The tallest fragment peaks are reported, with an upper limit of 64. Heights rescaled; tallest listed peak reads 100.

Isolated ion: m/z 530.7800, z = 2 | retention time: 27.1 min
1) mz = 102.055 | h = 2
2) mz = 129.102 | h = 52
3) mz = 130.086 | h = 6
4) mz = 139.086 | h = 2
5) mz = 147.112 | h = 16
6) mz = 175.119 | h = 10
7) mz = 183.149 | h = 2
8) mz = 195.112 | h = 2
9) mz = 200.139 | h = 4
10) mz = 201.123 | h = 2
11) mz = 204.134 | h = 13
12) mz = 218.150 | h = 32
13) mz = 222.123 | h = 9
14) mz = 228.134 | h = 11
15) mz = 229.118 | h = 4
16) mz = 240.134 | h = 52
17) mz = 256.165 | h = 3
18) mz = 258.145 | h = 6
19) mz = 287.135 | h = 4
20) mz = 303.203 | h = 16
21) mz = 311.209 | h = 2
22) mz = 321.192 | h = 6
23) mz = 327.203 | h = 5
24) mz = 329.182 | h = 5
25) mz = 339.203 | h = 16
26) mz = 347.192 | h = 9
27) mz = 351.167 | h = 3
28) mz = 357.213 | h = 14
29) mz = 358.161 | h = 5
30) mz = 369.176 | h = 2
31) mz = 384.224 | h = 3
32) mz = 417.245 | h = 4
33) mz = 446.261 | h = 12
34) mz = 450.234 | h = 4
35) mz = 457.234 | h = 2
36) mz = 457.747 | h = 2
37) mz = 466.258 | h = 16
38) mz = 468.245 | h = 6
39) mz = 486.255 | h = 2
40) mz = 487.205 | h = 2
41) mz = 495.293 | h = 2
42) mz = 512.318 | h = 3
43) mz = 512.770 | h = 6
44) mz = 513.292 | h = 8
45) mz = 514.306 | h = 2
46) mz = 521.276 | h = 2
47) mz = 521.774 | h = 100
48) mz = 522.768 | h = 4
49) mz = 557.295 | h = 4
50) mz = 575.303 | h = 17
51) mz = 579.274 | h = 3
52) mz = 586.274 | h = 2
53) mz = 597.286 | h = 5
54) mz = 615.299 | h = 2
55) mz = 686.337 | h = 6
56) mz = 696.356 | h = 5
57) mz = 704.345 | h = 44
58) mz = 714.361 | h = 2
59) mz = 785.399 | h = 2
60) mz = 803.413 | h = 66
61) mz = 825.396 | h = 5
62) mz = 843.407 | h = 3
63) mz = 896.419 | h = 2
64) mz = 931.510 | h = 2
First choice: EKVEEVEAK - 99%
Modifications: none
Chemical formula: C45H77N11O18
Calculated mass: 1059.5448 Da
Mass error: +0.6 ppm
Matched intensity: 79%
Backbone bonds with an ion: 8 of 8
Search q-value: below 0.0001
From protein: BMP family ABC transporter substrate-binding protein (WMQ36_02380, A0ABV1D091)
Stretches of unproven order: none
Peak annotations: 102.055: a(1); 129.102: y(1)-H2O; 130.086: y(1)-NH3; 147.112: y(1); 200.139: y(2)-H2O; 201.123: y(2)-NH3; 218.150: y(2); 229.118: internal VE; 240.134: b(2)-H2O; 258.145: b(2); 329.182: y(3)-H2O; 339.203: b(3)-H2O; 347.192: y(3); 357.213: b(3); 358.161: internal VEE; 446.261: y(4); 457.747: y(8)-NH3++; 466.258: y(8)++; 468.245: b(4)-H2O; 486.255: b(4); 487.205: internal EEVE; 521.774: prec-H2O++; 557.295: y(5)-H2O; 575.303: y(5); 597.286: b(5)-H2O; 615.299: b(5); 686.337: y(6)-H2O; 696.356: b(6)-H2O; 704.345: y(6); 714.361: b(6); 785.399: y(7)-H2O; 803.413: y(7); 825.396: b(7)-H2O; 843.407: b(7); 931.510: y(8)

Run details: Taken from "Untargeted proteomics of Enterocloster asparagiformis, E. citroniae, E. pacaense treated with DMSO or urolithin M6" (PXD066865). Sample details: material: cell lysate; treatment: vehicle (DMSO); time: 4 h. Proteolysis: trypsin. The experiment used Orbitrap Fusion as its mass spectrometer.